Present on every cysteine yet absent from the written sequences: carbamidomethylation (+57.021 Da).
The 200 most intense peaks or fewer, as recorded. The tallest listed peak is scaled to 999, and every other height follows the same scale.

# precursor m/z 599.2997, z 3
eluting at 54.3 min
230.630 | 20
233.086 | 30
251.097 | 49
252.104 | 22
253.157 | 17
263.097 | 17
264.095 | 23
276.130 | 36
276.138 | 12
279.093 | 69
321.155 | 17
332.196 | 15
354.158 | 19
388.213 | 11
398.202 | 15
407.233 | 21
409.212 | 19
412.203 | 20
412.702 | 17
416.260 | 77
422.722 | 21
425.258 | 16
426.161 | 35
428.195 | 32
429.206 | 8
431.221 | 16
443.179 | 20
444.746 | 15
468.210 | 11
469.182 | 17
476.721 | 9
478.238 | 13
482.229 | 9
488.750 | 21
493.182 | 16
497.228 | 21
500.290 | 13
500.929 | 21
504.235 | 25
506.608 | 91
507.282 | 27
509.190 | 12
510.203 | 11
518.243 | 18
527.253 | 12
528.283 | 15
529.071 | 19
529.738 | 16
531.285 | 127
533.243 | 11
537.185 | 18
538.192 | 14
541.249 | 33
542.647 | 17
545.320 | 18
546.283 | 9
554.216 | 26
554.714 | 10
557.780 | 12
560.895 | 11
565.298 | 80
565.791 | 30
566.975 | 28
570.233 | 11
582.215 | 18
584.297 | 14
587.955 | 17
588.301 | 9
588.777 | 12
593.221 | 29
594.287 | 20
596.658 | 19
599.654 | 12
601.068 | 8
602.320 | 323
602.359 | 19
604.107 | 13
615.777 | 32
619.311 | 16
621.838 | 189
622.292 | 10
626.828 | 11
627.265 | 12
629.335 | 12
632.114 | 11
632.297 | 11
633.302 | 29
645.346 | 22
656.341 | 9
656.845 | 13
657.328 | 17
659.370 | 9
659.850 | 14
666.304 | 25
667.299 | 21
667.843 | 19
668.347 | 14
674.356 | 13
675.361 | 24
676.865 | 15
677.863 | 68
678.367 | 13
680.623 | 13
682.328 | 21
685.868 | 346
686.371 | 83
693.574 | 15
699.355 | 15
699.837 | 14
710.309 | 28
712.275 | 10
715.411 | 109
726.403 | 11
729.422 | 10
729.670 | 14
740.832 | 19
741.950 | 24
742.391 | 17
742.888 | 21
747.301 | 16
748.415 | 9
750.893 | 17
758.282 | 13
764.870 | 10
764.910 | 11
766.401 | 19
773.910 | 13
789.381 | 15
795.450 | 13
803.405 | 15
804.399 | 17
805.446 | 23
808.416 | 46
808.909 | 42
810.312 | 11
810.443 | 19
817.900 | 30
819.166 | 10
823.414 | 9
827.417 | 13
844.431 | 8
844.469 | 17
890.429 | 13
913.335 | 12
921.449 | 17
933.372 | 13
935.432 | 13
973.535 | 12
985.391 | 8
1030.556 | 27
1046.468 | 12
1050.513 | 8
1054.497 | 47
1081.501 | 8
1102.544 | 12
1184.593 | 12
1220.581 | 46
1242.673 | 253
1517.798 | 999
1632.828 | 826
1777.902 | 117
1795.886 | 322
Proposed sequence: YDFQLREEIADQIR
Match probability: 0.99
Modifications: none
Molecular formula: C79H122N22O26
Calculated monoisotopic mass: 1794.8901 Da
Error: -7.1 ppm
Explained intensity: 64%
Backbone bonds with an ion: 11 of 13
Neutral mass: 1794.877 Da
Explained peaks: 251.10 [a2], 276.13 [int(FQ)], 279.09 [b2], 412.20 [b6++], 412.70 [b6++ iso1], 416.26 [y3], 422.72 [y7++], 426.16 [b3], 468.21 [b7-NH3++], 476.72 [b7++], 478.24 [y8-H2O++], 531.29 [y4], 537.19 [b4-NH3], 541.25 [b8++], 554.22 [b4], 565.30 [y9++], 588.78 [b9-H2O++], 602.32 [y5], 621.84 [y10++], 633.30 [b10++], 676.87 [y11-H2O++], 685.87 [y11++], 686.37 [y11++ iso1], 715.41 [y6], 750.89 [y12-NH3++], 808.42 [y13-NH3++], 823.41 [b6], 827.42 [y7-NH3], 844.43 [y7], 935.43 [b7-NH3], 1081.50 [b8], 1242.67 [y10], 1517.80 [y12], 1632.83 [y13], 1795.89 [prec]

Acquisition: Peptides were produced with trypsin as the protease.